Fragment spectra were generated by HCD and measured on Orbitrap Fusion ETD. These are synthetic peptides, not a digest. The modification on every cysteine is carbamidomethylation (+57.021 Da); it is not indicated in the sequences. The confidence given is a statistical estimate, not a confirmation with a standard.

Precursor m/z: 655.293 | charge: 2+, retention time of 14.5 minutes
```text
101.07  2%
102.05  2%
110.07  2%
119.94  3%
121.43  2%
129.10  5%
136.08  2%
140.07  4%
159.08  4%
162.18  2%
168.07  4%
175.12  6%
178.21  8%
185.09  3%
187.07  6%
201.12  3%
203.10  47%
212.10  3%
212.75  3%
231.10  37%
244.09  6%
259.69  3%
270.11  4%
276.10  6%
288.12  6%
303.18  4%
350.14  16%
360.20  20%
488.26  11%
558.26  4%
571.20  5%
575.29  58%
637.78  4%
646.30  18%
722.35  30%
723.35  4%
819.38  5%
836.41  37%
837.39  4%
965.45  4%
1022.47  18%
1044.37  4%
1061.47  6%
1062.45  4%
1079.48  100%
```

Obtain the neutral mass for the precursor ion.
The value is 1308.571 Da, the product of (m/z − 1.00728) and 2.

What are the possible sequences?
TEGGENFSQGQR [confident]

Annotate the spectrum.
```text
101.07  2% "imm Q"
102.05  2% "imm E"
110.07  2% "?"
119.94  3% "?"
121.43  2% "?"
129.10  5% "?"
136.08  2% "?"
140.07  4% "?"
159.08  4% "EG-CO internal"
162.18  2% "?"
168.07  4% "?"
175.12  6% "y1"
178.21  8% "?"
185.09  3% "?"
187.07  6% "EG internal"
201.12  3% "?"
203.10  47% "a2"
212.10  3% "?"
212.75  3% "?"
231.10  37% "b2"
244.09  6% "EN internal"
259.69  3% "?"
270.11  4% "b3-H2O"
276.10  6% "?"
288.12  6% "b3"
303.18  4% "y2"
350.14  16% "?"
360.20  20% "y3"
488.26  11% "y4"
558.26  4% "y5-NH3"
571.20  5% "b6-NH3"
575.29  58% "y5"
637.78  4% "?"
646.30  18% "precursor-H2O²⁺"
722.35  30% "y6"
723.35  4% "y6 13C"
819.38  5% "y7-NH3"
836.41  37% "y7"
837.39  4% "y7 13C"
965.45  4% "y8"
1022.47  18% "y9"
1044.37  4% "?"
1061.47  6% "y10-H2O"
1062.45  4% "y10-NH3"
1079.48  100% "y10"
```